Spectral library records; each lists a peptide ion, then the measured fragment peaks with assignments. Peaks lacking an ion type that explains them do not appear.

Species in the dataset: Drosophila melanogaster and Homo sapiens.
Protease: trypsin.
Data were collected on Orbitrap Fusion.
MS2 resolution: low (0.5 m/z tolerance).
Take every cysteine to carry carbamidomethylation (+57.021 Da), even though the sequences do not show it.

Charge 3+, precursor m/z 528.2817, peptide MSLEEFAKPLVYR
120.1 26 imm. F
136.0 20 imm. Y
175.1 25 y1
191.1 20 a2
201.1 33 b2-H2O
219.0 22 b2
617.4 17 y10-H2O(2+)
626.4 42 y10(2+)
647.3 83 y5
648.3 25 y5+i
682.9 36 y11(2+)
726.4 100 y12(2+)
775.4 18 y6
846.4 22 y7
Match probability: 99%